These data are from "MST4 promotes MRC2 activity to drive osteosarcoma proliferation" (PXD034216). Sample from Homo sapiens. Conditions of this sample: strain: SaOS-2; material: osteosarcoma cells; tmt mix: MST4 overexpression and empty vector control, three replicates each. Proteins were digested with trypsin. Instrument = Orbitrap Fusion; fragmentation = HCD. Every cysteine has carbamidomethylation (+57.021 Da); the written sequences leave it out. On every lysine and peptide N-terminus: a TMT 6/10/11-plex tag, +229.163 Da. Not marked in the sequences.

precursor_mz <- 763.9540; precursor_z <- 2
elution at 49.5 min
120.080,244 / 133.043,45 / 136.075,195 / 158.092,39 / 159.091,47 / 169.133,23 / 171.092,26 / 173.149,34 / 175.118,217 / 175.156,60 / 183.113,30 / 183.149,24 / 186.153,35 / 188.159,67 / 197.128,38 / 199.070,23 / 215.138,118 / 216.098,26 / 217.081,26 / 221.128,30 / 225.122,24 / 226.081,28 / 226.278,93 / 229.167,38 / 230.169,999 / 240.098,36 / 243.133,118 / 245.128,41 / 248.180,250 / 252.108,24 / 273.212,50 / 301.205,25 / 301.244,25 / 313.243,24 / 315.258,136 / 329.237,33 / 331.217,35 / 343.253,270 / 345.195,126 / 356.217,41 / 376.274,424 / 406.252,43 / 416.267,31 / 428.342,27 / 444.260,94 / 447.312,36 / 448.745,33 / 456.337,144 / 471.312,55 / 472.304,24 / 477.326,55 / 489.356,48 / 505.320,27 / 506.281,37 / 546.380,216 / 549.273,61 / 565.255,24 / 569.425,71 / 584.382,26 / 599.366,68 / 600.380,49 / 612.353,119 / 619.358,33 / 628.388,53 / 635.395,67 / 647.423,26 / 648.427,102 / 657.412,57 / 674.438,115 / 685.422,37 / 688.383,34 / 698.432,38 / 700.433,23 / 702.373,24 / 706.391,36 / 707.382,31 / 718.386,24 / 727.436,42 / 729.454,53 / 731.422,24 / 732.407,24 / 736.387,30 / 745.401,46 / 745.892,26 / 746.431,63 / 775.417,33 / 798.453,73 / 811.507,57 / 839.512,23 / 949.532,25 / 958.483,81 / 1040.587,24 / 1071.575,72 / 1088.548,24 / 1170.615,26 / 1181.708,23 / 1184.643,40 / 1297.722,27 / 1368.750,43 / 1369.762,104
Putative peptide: LILCYGTTK, high
Bonds covered: 8 of 8 | Protein match: Mediator of RNA polymerase II transcription subunit 14 (MED14, O60244) | Species: Homo sapiens
Identified fragments: {"230.169": "intact tag", "376.274": "y1", "343.253": "b1", "136.075": "immonium Y", "456.337": "b2", "315.258": "a1", "958.483": "y6", "798.453": "y5", "1071.575": "y7", "569.425": "b3", "635.395": "y4", "477.326": "y2", "729.454": "b4", "133.043": "immonium C(cam)", "1184.643": "y8", "428.342": "a2", "949.532": "b6"}